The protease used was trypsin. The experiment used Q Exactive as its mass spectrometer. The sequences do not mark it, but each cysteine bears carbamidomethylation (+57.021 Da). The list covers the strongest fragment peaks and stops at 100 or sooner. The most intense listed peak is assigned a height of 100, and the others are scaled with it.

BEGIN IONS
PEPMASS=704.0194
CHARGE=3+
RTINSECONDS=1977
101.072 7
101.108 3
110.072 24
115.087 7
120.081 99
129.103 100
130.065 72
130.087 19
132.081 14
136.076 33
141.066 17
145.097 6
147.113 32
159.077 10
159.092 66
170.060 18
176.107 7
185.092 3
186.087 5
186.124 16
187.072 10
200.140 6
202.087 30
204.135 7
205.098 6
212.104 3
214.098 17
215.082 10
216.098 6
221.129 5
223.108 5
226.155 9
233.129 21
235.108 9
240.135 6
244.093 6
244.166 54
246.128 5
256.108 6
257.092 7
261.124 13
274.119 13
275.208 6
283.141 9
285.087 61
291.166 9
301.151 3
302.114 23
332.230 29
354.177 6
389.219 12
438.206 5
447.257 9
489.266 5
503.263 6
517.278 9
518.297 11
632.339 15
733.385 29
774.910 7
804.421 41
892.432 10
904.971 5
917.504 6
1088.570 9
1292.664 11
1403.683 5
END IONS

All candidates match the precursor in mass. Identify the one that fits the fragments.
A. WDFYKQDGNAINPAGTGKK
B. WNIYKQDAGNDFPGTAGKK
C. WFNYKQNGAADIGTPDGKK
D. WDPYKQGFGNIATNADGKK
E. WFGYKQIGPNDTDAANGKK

Answer: D
Matched b and y ions: 5 for A, 3 for B, 4 for C, 15 for D and 4 for E.

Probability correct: 99%
What each peak is: {"101.07": "Q immonium", "101.11": "K immonium", "120.08": "F immonium", "129.10": "y1-H2O+", "130.09": "y1-NH3+", "136.08": "Y immonium", "147.11": "y1+", "159.08": "int AD-CO", "159.09": "W immonium", "186.09": "int QG", "186.12": "int GK", "187.07": "int AD", "205.10": "int GF", "216.10": "int TN", "233.13": "int PY-CO", "244.09": "int ADG", "261.12": "int PY", "274.12": "a2+", "275.21": "y2+", "301.15": "int DGK", "302.11": "b2+", "332.23": "y3+", "389.22": "int PYK", "438.21": "b7++", "447.26": "y4+", "517.28": "int PYKQ", "518.30": "y5+", "632.34": "y6+", "733.39": "y7+", "774.91": "y15++", "804.42": "y8+", "904.97": "y17++", "917.50": "y9+", "1088.57": "y11+", "1292.66": "y13+", "1403.68": "y14-NH3+"}